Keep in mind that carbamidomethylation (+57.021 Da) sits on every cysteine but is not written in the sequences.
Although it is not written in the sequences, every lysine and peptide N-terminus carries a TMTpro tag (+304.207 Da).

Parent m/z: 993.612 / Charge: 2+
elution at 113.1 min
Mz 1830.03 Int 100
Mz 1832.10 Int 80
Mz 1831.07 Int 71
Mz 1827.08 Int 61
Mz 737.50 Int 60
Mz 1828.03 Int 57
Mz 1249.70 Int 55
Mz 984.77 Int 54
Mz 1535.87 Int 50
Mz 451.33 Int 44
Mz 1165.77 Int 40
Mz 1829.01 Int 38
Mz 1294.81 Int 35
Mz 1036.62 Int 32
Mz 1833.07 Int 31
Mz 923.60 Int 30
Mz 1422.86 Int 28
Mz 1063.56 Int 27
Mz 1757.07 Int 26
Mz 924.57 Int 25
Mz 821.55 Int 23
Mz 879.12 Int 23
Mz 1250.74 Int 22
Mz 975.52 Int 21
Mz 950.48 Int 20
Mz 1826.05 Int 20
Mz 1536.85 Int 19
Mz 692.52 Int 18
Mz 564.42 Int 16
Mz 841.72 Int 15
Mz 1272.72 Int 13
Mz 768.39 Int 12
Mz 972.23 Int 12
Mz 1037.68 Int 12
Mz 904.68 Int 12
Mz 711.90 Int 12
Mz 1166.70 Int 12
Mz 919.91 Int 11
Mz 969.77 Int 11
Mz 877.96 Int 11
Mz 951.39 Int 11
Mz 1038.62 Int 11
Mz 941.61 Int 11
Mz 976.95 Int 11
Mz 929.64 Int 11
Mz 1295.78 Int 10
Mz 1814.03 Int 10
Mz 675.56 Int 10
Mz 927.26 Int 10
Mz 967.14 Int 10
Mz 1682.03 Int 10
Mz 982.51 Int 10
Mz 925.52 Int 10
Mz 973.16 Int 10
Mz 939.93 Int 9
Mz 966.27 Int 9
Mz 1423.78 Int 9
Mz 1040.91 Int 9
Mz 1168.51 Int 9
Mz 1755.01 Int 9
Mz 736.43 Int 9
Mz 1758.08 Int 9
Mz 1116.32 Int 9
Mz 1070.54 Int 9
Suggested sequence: KWLEEQLK
Match probability: 99%
Other contenders: none in contention
Chemical formula: C74[13C]21H155N15[15N]6O23
Calculated monoisotopic mass: 1985.2131 Da
Cleavages seen: 7 of 7
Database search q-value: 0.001
Protein: Golgin subfamily A member 3 (GOLGA3, Q08378)
Position in protein: 156-163
Order not shown by the fragments: none
Identified fragments: 451.33 y1 | 564.42 y2 | 692.52 y3 | 711.90 b6^2+ | 737.50 b1 | 821.55 y4 | 923.60 b2 | 950.48 y5 | 951.39 y5 isotope | 984.77 parent-H2O^2+ | 1036.62 b3 | 1037.68 b3 isotope | 1063.56 y6 | 1165.77 b4 | 1166.70 b4 isotope | 1249.70 y7 | 1250.74 y7 isotope | 1294.81 b5 | 1295.78 b5 isotope | 1422.86 b6 | 1423.78 b6 isotope | 1535.87 b7 | 1536.85 b7 isotope

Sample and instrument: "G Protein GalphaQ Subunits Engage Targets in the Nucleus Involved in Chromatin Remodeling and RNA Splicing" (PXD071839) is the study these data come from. The sample analysed here came from Homo sapiens. The sample: strain: HEK293A; material: cells; extract: streptavidin pulldown of biotinylated proteins; multiplexed conditions: Galphaq(Q209L)-TurboID, Galphaq(wild type)-TurboID, TurboID-CaaX control. Digested with trypsin. Run on Orbitrap Fusion, fragmented with CID. Fragment m/z values are accurate only to about 0.5.